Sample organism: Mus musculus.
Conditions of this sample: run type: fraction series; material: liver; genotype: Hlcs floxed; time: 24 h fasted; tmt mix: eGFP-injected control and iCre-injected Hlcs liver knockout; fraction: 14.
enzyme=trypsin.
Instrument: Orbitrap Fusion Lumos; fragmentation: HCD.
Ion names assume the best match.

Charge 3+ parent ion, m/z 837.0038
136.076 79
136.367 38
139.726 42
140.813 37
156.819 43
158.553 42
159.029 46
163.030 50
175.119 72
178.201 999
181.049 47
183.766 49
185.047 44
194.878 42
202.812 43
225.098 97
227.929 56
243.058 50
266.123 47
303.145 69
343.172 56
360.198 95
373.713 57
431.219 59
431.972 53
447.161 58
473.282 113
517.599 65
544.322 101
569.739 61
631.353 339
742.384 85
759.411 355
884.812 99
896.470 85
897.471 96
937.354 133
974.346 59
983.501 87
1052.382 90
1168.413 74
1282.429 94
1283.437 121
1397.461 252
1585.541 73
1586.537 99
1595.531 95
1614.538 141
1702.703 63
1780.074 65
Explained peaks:
175.119: y1
360.198: y3
473.282: y4
544.322: y5
631.353: y6
759.411: y7
896.470: y8
983.501: y9
937.354: b7
1052.382: b8
1282.429: b10
1397.461: b11
343.172: y3-NH3
742.384: y7-NH3
303.145: b2-NH3
1595.531: b13-H2O
974.346: b16-H2O++
225.098: internal-SH
266.123: internal-HQ
136.076: immonium Y
897.471: y8 isotope
1283.437: b10 isotope
Candidate: YRDEEEDDDDDESHQSALANR - confident
Chemical formula: C98H145N31O47 | Calculated mass: 2507.9909 Da | Error: -0.5 ppm | Matched intensity: 50%